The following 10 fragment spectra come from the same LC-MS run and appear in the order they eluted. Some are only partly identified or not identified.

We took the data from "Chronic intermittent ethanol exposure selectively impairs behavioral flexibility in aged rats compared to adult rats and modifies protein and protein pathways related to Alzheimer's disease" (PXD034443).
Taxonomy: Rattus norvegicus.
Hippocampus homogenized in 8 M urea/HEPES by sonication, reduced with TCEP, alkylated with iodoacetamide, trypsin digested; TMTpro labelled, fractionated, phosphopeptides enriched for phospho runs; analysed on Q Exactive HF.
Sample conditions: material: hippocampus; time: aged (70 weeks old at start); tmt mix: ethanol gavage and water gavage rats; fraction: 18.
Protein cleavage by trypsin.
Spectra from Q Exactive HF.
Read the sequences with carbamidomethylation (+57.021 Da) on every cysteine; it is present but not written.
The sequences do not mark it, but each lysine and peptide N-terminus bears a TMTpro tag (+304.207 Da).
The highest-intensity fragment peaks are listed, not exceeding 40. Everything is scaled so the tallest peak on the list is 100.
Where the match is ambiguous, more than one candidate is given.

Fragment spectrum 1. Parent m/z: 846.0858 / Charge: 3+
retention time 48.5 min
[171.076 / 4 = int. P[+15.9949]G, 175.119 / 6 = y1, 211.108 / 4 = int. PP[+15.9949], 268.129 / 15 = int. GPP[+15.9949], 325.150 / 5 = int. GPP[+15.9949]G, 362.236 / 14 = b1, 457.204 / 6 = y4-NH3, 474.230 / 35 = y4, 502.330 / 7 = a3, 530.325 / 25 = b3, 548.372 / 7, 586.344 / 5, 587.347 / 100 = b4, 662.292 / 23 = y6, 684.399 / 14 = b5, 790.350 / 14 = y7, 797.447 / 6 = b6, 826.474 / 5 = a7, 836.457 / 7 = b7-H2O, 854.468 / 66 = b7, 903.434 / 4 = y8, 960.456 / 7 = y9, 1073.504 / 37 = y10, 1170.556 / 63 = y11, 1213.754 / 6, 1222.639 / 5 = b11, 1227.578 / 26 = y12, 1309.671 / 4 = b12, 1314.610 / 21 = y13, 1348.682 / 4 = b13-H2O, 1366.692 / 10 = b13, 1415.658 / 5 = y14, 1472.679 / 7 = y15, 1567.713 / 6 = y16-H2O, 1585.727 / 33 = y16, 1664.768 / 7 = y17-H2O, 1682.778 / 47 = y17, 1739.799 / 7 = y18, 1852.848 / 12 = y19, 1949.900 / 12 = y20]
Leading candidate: GPAGPP[+15.9949]GPP[+15.9949]GTSGPP[+15.9949]GLQGMP[+15.9949]GER
Confidence: leaning

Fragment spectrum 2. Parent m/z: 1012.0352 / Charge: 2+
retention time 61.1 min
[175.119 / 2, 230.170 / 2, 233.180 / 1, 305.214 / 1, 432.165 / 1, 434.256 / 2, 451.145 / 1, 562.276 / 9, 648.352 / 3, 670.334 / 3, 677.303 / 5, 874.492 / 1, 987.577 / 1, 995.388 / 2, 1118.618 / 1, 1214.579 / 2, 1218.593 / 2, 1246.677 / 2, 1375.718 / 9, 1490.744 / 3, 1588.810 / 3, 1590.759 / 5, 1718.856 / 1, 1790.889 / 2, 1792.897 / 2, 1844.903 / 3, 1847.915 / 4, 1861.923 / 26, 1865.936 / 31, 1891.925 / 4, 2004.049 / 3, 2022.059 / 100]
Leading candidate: none found

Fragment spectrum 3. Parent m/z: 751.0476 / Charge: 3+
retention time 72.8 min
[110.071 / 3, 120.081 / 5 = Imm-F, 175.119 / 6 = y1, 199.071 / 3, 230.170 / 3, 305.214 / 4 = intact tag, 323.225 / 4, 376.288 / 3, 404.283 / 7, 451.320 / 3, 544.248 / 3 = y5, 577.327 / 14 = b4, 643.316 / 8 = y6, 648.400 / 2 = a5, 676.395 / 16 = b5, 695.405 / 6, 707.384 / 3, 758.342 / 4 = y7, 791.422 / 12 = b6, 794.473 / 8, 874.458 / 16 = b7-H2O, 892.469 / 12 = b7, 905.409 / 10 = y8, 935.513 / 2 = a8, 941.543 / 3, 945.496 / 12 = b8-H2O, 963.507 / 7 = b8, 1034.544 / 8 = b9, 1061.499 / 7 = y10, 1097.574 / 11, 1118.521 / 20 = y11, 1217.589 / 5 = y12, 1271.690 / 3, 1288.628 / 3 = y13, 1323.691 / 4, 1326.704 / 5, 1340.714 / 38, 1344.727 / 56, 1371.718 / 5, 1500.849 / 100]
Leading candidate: GTGGVDTAAVGGVFDVS[-18.0106]NADR
Confidence: tentative
Other contenders: GTGGVDTAAVGGVFDVSNAD[-18.0106]R [tentative]
Localization is not certain.

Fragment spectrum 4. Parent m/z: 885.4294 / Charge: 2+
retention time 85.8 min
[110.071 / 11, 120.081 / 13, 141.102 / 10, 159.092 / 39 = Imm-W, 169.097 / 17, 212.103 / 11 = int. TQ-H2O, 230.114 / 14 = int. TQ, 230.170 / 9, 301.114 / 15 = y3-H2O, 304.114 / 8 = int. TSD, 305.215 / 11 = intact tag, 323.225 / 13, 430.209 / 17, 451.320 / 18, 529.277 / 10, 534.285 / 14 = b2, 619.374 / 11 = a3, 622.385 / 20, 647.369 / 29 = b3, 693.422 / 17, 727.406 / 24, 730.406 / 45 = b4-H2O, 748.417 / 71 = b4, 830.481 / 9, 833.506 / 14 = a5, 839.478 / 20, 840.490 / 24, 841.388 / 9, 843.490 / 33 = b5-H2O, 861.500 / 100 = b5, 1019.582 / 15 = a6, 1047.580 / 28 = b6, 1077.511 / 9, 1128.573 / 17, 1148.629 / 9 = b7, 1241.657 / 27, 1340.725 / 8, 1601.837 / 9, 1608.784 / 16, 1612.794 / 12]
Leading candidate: DNLTLWTSDTQGD
Confidence: confident

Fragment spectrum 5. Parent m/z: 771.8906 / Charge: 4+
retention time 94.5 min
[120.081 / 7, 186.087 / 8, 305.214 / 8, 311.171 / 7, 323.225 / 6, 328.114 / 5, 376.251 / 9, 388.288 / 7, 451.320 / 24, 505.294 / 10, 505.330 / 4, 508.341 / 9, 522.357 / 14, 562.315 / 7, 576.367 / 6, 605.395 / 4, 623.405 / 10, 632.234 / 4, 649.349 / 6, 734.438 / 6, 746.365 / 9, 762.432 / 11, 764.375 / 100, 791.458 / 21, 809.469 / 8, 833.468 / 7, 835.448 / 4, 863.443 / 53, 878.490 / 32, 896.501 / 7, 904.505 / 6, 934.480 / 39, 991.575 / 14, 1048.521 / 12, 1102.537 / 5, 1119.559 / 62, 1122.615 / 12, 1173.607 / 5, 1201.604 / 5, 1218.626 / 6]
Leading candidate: not identified

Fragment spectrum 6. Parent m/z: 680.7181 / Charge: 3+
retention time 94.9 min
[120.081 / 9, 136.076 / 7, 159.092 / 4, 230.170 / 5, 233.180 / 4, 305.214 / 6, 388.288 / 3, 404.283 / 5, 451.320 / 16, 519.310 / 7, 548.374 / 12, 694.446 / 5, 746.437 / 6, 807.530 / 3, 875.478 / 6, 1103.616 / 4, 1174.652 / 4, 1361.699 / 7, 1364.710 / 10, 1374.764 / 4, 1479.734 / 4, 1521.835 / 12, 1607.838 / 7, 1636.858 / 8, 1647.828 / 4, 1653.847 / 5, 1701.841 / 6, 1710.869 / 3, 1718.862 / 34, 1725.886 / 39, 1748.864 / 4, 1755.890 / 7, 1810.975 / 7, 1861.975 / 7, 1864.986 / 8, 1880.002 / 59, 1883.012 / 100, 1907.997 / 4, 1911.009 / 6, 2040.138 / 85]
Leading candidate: unknown

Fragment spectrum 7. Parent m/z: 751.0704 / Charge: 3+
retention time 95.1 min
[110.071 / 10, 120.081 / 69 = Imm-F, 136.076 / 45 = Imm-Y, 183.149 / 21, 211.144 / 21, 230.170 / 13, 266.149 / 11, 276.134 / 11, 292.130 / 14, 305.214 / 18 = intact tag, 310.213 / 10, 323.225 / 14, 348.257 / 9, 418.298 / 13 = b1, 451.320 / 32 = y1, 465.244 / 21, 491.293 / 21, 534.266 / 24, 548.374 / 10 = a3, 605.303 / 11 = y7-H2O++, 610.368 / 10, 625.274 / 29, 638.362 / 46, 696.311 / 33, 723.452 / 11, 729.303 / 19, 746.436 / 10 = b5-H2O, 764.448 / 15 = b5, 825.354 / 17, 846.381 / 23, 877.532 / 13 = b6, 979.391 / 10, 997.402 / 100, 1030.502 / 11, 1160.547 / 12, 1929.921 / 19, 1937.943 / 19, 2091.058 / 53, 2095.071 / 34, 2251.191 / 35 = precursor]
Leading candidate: ISATSIFFESMPYK and a sodium ion in place of a proton (+21.982 Da), position not fixed by the fragments
Confidence: tentative

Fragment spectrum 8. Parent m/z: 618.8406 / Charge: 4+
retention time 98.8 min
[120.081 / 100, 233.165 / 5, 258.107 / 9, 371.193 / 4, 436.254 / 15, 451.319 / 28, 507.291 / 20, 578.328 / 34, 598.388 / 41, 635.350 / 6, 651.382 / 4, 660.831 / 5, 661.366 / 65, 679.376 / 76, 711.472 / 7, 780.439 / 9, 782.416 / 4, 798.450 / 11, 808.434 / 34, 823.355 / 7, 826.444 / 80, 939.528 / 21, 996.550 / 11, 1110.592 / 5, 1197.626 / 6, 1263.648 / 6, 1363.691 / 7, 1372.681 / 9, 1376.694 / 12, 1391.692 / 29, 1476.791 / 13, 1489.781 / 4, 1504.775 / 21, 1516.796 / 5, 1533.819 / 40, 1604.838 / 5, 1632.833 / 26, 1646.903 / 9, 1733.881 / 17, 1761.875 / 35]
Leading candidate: no confident match

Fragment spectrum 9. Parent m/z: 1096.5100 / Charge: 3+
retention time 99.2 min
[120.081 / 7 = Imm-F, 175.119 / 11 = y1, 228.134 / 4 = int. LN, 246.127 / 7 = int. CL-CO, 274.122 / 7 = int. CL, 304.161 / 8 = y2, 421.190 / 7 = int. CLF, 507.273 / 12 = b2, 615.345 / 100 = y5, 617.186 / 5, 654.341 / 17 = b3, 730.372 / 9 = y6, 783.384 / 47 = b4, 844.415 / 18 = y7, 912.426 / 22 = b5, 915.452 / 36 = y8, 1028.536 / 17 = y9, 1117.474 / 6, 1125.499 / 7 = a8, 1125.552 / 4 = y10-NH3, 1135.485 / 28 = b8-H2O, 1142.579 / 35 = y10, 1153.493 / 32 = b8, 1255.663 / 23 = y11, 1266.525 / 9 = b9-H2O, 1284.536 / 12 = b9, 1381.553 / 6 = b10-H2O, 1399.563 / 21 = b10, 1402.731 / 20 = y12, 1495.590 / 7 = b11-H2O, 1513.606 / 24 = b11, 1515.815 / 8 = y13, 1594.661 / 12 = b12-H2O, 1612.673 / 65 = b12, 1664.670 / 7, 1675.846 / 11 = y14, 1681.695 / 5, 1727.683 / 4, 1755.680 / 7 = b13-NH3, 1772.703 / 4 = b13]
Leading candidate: SDFEEN[-17.0265]GSMDNVCLFLNLANDPTIER
Confidence: leaning

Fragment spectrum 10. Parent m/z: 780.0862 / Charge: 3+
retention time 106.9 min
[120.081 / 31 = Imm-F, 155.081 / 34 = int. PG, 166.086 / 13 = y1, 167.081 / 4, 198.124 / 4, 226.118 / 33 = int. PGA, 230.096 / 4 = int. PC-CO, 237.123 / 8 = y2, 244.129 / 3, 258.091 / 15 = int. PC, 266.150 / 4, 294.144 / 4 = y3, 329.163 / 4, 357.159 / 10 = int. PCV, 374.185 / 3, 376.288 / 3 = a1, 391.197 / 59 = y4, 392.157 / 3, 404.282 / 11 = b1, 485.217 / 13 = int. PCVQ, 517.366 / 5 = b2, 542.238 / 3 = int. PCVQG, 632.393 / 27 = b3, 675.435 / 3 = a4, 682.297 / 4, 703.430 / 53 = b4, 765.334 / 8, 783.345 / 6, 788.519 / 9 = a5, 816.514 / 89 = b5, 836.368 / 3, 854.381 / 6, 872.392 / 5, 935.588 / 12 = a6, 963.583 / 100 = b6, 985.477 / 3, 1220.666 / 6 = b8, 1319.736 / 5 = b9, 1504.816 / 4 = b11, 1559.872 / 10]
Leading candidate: VLDALFPCVQGGTTAIPGAF
Confidence: confident